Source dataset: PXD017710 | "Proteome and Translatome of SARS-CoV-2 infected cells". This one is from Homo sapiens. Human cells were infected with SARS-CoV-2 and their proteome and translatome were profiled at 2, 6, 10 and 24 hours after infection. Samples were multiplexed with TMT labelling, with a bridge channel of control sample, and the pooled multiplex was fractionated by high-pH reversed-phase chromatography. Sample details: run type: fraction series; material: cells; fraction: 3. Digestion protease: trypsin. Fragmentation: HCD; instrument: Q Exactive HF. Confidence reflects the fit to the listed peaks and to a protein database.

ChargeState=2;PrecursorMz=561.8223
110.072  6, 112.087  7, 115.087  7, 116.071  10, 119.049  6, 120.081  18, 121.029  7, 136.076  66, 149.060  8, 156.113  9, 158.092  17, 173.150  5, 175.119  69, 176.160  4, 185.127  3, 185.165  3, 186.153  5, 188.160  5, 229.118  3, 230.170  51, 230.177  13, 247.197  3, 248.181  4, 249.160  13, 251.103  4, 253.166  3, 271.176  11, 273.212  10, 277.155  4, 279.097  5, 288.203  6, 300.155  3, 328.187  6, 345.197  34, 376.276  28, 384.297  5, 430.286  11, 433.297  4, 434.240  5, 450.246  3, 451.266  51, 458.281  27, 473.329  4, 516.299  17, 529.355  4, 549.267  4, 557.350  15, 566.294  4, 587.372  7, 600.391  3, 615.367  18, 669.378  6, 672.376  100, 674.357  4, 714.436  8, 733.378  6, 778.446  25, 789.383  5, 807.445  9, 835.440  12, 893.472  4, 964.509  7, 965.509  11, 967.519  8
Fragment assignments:
y1	175.12
y2	288.20
y3	451.27
y4	566.29
y6	778.45
b1	345.20
b2	458.28
b3	557.35
b4	672.38
b5	835.44
y1-NH3	158.09
y2-NH3	271.18
y3-NH3	434.24
y4-NH3	549.27
a2	430.29
a3	529.36
a5	807.45
int YL-CO	249.16
int DY-CO	251.10
int YL	277.16
int DY	279.10
int LVD	328.19
immonium R-NH3	112.09
immonium Y	136.08
whole tag	230.17
Likeliest peptide: (+229.16)-DLVDYLR
Assignment confidence: confident
Could also be: none found
PTMs: a TMT 6/10/11-plex tag on the N-terminus
Molecular formula: C48[13C]4H84N11[15N]O15
Theoretical neutral mass: 1121.6284 Da
Explained intensity: 66%
Precursor neutral mass: 1121.630 Da